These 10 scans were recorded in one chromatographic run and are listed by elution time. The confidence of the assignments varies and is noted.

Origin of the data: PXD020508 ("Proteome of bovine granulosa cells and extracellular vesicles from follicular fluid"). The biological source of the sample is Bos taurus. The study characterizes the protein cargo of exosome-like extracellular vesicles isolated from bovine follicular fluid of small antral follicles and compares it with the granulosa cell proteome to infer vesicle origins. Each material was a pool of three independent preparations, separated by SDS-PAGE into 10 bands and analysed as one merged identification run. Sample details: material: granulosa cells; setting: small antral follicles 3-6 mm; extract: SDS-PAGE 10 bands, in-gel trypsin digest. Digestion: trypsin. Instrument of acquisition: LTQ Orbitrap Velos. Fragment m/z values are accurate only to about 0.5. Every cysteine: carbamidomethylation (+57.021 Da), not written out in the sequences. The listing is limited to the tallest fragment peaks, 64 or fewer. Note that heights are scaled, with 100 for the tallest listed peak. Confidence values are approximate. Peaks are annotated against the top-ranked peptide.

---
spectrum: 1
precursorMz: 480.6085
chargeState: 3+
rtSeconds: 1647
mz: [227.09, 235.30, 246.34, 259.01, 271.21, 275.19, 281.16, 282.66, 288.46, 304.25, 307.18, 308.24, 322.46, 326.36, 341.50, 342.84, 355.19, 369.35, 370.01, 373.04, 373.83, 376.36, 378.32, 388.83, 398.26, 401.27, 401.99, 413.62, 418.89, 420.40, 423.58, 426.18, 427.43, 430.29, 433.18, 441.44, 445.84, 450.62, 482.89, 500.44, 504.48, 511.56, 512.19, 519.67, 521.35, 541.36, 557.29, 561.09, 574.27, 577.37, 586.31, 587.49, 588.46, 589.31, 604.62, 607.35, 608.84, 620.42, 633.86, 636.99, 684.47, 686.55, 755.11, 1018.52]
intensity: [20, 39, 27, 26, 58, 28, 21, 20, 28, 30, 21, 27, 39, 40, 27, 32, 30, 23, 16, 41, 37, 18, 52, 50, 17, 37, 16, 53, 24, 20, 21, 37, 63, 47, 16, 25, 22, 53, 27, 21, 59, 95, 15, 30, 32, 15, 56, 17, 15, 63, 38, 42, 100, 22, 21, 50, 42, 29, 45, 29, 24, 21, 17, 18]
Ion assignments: 401.27 [y3] | 427.43 [b7++] | 500.44 [y4] | 574.27 [y10++] | 587.49 [y5] | 686.55 [y6]
Candidate: RHPEYAVSVLLR [long shot]

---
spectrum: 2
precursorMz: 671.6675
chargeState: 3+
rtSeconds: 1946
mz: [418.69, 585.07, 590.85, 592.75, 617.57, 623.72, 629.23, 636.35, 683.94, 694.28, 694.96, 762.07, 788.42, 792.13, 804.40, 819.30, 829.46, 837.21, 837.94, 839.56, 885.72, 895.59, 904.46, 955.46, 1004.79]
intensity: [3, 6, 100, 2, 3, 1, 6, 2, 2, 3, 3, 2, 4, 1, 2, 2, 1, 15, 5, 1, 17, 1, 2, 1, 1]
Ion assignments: 590.85 [y19+++] | 629.23 [y20+++] | 694.28 [y15++] | 788.42 [y17++] | 837.21 [y18++] | 885.72 [y19++]
Candidate: AGDPPSTPGAASTSQAASSPKK [very likely]
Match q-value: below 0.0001

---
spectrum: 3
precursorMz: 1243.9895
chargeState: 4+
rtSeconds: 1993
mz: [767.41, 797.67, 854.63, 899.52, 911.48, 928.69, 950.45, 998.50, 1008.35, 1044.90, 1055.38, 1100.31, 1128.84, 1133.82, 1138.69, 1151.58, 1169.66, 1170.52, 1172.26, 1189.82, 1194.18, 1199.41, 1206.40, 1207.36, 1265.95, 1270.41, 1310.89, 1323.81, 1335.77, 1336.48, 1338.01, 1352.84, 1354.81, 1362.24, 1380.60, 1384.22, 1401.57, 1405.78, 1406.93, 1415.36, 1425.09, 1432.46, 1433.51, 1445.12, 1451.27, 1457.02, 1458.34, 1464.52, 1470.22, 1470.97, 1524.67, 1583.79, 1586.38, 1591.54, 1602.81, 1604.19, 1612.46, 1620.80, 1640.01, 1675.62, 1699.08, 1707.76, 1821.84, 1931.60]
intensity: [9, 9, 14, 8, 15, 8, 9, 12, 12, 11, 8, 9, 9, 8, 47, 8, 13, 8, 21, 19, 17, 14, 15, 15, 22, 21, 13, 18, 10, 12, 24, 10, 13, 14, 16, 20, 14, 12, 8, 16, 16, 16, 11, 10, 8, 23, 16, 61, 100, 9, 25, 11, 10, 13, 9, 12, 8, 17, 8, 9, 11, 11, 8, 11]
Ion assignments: no assignments
Candidate: no reliable match

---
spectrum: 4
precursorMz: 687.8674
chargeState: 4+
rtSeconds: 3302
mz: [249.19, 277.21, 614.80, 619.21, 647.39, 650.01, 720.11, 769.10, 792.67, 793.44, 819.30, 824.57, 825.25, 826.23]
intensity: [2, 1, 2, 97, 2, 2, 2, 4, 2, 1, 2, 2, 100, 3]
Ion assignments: 769.10 [y20+++] | 825.25 [y22+++]
Candidate: YLPAFENVLKSHGQDYLVGNKLSR [toss-up]

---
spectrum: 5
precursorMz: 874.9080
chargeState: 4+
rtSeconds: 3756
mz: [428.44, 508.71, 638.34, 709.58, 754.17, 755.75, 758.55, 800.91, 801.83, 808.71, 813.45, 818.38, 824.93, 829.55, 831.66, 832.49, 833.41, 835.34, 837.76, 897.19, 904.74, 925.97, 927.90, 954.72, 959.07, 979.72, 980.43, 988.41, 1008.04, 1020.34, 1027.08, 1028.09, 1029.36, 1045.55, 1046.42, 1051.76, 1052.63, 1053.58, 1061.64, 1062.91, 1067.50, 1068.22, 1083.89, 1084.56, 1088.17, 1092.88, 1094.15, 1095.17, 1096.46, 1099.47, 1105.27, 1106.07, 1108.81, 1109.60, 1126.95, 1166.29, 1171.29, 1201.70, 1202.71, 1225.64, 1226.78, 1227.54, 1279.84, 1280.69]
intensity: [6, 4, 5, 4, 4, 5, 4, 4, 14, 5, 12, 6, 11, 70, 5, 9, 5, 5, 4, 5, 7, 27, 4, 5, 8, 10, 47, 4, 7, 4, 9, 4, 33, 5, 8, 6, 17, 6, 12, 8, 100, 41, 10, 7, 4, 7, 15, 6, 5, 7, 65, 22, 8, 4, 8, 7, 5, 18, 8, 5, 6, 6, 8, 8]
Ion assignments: no assignments
Candidate: not identified

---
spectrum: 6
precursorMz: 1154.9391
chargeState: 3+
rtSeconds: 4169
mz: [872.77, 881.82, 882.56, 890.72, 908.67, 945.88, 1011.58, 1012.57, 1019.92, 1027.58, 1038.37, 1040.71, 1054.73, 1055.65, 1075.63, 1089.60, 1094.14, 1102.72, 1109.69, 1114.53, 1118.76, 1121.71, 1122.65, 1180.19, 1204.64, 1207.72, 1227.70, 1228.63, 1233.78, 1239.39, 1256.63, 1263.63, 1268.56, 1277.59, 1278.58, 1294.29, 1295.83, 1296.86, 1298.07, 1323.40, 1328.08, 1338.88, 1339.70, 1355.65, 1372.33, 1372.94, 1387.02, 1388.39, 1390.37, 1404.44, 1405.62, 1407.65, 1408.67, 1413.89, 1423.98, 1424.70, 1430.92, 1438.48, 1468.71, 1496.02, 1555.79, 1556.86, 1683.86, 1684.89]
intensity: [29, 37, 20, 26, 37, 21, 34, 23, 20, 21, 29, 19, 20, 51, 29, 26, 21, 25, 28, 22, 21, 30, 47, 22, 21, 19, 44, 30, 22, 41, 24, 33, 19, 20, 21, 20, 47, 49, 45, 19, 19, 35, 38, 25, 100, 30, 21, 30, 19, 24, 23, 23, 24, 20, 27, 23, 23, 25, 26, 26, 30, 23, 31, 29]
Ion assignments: 890.72 [b16++] | 908.67 [y8] | 1011.58 [b9] | 1012.57 [b9 M+1] | 1054.73 [b19++] | 1055.65 [y9] | 1118.76 [b20++] | 1121.71 [b10-H2O] | 1122.65 [b10-NH3] | 1204.64 [b22++] | 1227.70 [y11] | 1228.63 [y11 M+1] | 1278.58 [b23++ or b12-NH3] | 1295.83 [b12] | 1355.65 [y12] | 1404.44 [y26++] | 1407.65 [b13-NH3] | 1408.67 [b13-NH3 M+1] | 1424.70 [b13] | 1430.92 [b26++] | 1468.71 [y13] | 1555.79 [y14] | 1556.86 [y14 M+1] | 1683.86 [y15] | 1684.89 [y15 M+1]
Candidate: QREELGQGLQGVEQKVQSLQATFGTFESLVR [very likely]
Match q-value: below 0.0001

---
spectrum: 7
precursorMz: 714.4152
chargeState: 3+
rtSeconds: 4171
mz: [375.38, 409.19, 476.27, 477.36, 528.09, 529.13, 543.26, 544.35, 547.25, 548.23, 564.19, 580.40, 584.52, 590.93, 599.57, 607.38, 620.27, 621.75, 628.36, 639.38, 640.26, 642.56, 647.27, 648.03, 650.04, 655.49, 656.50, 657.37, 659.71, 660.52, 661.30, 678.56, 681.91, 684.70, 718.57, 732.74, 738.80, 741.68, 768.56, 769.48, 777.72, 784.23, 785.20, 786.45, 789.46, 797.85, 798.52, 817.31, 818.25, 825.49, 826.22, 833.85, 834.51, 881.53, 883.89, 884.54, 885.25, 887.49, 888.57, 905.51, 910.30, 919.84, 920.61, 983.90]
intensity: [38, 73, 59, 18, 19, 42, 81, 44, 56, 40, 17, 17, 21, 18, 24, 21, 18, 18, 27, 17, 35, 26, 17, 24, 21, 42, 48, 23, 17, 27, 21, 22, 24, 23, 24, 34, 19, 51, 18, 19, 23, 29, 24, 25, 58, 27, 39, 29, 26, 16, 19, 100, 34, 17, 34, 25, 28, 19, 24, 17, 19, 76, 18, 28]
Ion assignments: 375.38 [y3] | 476.27 [y4] | 477.36 [y4 M+1] | 547.25 [y5] | 580.40 [y13++] | 584.52 [b6 or b13++] | 655.49 [b7] | 656.50 [b15++] | 660.52 [y6] | 741.68 [b17++] | 768.56 [b8] | 833.85 [b19++] | 881.53 [b9] | 883.89 [b20++] | 887.49 [y9] | 919.84 [b21++]
Candidate: SVKGLVALITGGASGLGLATAER [near certain]
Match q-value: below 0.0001

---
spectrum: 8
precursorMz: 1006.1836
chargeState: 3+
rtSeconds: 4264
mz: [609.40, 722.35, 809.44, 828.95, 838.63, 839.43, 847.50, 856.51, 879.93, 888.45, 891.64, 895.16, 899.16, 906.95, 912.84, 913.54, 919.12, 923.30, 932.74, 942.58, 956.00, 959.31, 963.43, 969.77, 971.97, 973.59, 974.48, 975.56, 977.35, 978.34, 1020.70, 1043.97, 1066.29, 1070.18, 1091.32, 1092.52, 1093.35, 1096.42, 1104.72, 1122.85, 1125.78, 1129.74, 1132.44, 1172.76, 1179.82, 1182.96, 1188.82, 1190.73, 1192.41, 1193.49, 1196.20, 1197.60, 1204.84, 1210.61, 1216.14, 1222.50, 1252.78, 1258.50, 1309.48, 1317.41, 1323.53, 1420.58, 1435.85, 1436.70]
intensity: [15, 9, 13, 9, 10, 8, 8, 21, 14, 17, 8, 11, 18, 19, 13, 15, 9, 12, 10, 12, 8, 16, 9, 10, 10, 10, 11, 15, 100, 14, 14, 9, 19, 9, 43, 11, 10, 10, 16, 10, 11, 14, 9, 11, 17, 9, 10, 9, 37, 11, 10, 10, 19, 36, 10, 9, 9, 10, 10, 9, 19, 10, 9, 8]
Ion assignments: 722.35 [y6] | 809.44 [y7] | 847.50 [y15++ or b16-H2O++] | 856.51 [b16++] | 912.84 [b17++] | 923.30 [b9-H2O] | 959.31 [y9-H2O] | 963.43 [b18++] | 977.35 [y9] | 978.34 [y9 M+1] | 1020.70 [b19++] | 1091.32 [y10] | 1104.72 [b21++] | 1192.41 [y11] | 1193.49 [y11 M+1] | 1204.84 [b23++] | 1210.61 [b12] | 1323.53 [b13] | 1420.58 [y13] | 1435.85 [b27++]
Candidate: LGRPTLSSEVGIIICDITNPASLDEM(+15.99)AK [very likely]
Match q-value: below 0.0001

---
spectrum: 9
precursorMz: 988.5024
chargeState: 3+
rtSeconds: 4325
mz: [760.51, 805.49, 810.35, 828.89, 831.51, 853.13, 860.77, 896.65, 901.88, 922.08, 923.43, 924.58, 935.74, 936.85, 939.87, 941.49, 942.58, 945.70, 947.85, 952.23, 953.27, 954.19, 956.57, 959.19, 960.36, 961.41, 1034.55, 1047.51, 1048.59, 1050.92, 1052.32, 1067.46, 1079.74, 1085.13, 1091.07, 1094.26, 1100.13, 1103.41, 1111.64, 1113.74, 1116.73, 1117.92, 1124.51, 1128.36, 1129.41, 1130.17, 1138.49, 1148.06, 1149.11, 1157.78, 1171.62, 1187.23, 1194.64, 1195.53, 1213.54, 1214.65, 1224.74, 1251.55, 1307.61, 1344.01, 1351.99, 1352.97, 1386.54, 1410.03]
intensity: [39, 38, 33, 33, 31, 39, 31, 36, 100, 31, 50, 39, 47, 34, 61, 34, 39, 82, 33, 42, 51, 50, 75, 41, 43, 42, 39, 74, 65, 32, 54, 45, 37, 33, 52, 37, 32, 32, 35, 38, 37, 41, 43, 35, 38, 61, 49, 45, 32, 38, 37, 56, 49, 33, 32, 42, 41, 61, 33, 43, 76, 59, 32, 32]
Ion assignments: 760.51 [y6] | 828.89 [b15++] | 831.51 [y7] | 959.19 [b17++] | 960.36 [y8] | 1047.51 [y9] | 1094.26 [y19++] | 1187.23 [y21++] | 1194.64 [y10] | 1195.53 [y10 M+1] | 1214.65 [b22++] | 1307.61 [y11]
Candidate: FISDKDASVVGFFKDLFSEAHSEFLK [near certain]
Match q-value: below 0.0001

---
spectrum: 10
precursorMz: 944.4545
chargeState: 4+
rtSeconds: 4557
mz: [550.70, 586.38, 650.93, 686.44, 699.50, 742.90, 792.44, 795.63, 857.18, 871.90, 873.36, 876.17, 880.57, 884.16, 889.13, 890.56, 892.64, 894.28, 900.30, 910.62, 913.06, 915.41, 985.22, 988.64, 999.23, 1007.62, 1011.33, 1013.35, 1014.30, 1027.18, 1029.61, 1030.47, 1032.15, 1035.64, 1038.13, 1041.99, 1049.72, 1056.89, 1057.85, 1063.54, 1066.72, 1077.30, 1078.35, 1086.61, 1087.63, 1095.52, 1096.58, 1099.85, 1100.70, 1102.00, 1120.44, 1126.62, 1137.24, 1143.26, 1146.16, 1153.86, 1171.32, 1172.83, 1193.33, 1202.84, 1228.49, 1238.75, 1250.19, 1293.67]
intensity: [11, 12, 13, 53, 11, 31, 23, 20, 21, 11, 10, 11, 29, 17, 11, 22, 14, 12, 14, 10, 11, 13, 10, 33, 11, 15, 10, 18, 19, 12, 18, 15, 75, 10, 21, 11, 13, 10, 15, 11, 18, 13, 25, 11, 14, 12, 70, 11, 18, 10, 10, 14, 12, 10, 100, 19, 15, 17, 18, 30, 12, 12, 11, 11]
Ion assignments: 586.38 [b7] | 686.44 [b16++] | 699.50 [b8] | 857.18 [b19++] | 988.64 [y18++] | 1029.61 [b12] | 1030.47 [b12 M+1] | 1032.15 [y19++] | 1096.58 [y20++] | 1100.70 [b13] | 1143.26 [b25++] | 1146.16 [y21++] | 1202.84 [y22++] | 1228.49 [b27++]
Candidate: TGPAASTLSDGAAAEALVESSEVAVIGFFKDM(+15.99)ESDSAK [very likely]
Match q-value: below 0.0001